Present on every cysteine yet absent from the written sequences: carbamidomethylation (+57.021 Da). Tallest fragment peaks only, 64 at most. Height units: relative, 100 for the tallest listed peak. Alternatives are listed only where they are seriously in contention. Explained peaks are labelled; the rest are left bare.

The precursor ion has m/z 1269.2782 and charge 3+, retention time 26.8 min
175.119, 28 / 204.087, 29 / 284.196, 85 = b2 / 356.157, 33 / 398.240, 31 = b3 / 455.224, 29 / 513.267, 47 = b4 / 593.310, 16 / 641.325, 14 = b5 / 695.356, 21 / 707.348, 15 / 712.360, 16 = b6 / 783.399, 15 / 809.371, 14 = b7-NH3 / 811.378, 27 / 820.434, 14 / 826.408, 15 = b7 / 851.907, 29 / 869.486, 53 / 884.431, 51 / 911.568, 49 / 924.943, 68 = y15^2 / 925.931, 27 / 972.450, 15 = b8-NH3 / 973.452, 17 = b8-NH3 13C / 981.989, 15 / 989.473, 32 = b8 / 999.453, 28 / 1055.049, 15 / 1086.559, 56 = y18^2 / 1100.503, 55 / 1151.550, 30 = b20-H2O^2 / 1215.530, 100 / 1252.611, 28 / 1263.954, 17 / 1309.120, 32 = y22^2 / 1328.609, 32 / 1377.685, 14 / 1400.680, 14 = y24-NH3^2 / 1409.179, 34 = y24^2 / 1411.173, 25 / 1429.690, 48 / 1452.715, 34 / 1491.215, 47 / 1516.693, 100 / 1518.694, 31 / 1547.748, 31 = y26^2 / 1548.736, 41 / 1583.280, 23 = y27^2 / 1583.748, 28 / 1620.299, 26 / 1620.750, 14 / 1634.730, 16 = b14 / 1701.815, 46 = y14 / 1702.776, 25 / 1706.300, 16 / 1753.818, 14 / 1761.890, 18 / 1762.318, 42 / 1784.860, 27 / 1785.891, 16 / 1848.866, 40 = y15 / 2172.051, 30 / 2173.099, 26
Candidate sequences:
1. [+42.0106]-LKNDQANYSLNTDDPLIFKSTLDTDYQMTKRD (confidence 0.85)
2. something unlisted (confidence 0.15)
PTMs: acetylation on the N-terminus; Molecular formula: C164H257N43O59S; Monoisotopic mass: 3804.8152 Da; Mass error: -0.7 ppm; Intensity explained: 33%; Bonds covered: 11 of 31; Protein: Adenosine deaminase (ADA, P00813); Location: 283-314; Residues the ladder does not order: L1-K2, S9-L10, N11-D14, P15-I17, K19-D32

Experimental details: Taxon: Homo sapiens. Protein amino groups acetylated, ubiquitin removed by USP2 catalytic core, freed lysine amines chemically tagged; ubiquitinated peptides isolated by COFRADIC fractionation; LC-MS/MS on Q Exactive. Experimental condition: run type: fraction series; strain: Jurkat; material: cell lysate; extract: ubiquitinated peptides (COFRADIC enrichment); method: Q Exactive. For these spectra the fragmentation method was HCD.